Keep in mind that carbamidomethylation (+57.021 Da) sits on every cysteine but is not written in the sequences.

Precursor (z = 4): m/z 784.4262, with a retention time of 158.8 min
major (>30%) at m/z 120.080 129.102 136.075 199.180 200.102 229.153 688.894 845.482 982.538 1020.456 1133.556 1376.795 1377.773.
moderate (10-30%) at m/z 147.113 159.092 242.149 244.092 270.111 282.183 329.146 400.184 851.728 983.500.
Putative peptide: LQGSYDLQDLLAQAELPAILHTELNLQK (prob. 90%)
Modifications: none; Mass error: +3.1 ppm; Intensity explained: 69%; Backbone bonds with an ion: 7 of 27; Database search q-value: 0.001; Organism: Homo sapiens; Cleavage: one end was not made by the enzyme
What each peak is:
- y12++, 688.894
- b9, 1020.456
- y12, 1376.795
- y7, 845.482
- immonium Y, 136.075
- int(AQ), 200.102
- y8, 982.538
- b10, 1133.556
- y1-H2O, 129.102
- b2, 242.149
- int(AQAE), 400.184
- int(QD), 244.092
- y1, 147.113
- int(LPA), 282.183
- int(QAE), 329.146

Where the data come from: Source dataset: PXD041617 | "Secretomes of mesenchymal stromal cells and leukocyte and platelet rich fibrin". organism=Homo sapiens. Recorded for this sample: material: L-PRF conditioned medium; extract: conditioned medium, 3 kDa ultrafiltration. Proteins were proteolysed with trypsin. Acquired on LTQ Orbitrap Elite with HCD.